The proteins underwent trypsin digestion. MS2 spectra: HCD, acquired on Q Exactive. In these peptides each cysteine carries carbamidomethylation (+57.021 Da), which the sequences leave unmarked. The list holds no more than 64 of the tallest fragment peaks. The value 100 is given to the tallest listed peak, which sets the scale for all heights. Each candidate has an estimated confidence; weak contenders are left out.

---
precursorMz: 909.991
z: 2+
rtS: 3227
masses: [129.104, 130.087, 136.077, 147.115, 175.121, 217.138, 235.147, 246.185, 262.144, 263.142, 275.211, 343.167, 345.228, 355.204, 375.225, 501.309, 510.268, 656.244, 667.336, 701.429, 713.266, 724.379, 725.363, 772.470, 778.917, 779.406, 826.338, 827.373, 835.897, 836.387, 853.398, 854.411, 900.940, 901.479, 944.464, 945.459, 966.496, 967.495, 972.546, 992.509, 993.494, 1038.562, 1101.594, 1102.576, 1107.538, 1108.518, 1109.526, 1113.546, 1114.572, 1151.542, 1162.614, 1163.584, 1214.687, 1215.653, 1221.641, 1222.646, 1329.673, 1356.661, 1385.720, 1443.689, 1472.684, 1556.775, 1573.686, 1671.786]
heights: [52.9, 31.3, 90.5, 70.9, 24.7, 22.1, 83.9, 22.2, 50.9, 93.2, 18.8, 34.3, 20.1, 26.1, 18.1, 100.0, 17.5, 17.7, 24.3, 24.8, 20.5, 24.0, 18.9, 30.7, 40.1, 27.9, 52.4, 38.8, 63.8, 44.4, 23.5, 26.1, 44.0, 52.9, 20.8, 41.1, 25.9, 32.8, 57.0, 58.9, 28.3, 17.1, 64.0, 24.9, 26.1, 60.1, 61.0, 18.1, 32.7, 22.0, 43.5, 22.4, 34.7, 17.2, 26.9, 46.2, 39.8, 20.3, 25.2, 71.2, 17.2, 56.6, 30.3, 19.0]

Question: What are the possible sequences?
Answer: YVLNDLEAEASLPEKK - 99%

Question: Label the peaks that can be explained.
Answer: y1-H2O 129.104; y1-NH3 130.087; Imm-Y 136.077; y1 147.115; a2 235.147; b2 263.142; y2 275.211; int. LND 343.167; int. PEK 355.204; y4 501.309; y6 701.429; y7 772.470; y14^2 778.917; p-NH3^2 901.479; y9 972.546; y10 1101.594; y11 1214.687

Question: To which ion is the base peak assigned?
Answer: Ion y4 is the peak at m/z 501.309: the last 4 residues (PEKK), charge 1+.

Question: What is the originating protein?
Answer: Nucleolar protein 16 (NOP16, Q9Y3C1), residues 92 to 107.

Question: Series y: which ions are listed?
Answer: y1, y2, y4, y6, y7, y9, y10, y11 and y14.